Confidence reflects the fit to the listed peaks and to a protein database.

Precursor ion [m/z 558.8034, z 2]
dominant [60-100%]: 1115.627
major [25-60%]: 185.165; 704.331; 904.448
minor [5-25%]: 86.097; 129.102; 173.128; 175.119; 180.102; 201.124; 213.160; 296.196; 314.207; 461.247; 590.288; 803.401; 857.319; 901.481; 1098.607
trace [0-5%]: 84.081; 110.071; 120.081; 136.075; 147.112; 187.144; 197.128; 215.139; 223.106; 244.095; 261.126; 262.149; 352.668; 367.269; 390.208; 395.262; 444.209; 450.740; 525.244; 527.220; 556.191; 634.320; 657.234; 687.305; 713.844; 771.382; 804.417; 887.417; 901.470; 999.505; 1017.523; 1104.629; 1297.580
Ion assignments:
904.45  y8
185.17  a2
704.33  y6
86.10  imm L/I
213.16  b2
803.40  y7
173.13  internal-TV-CO
175.12  y1
461.25  y4
296.20  b3-H2O
314.21  b3
201.12  internal-TV
590.29  y5
215.14  internal-IT
1017.52  y9
187.14  internal-IT-CO
197.13  internal-IT-H2O
395.26  b4-H2O
887.42  y8-NH3
262.15  y2
390.21  y3
687.31  y6-NH3
444.21  y8-NH3²⁺
352.67  y6²⁺
Candidates, best first:
- VITVNEAQSR [99%]
Precursor mass error: -1.1 ppm | Intensity explained: 59% | Bond coverage: 9 of 9 | Neutral mass: 1115.592 Da | Order not shown by the fragments: none

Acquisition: Biological source: Arabidopsis thaliana. Proximity labeling (TurboID) was used to identify proteins near the glutaredoxin-like protein ROXY9/CEPD in Arabidopsis roots, to understand how CEPDs activate nitrogen starvation response genes through TGA1/TGA4 transcription factors. Roots from UBQ10:HA2-TurboID-ROXY9 lines (cepd quadruple mutant background) and a UBQ10:HA2-TurboID control line, grown under full-nutrition or full-to-low nitrogen transfer regimes, were biotin-labeled in 4 independent experiments. Sample conditions: strain: Col-0; material: root; treatment: biotin 150 µM, 1 h; extract: streptavidin pull-down of biotinylated proteins. Peptides were produced with trypsin as the protease. MS/MS acquired on Q Exactive HF. Fragment peaks have been charge-reduced to 1+ wherever their charge could be determined.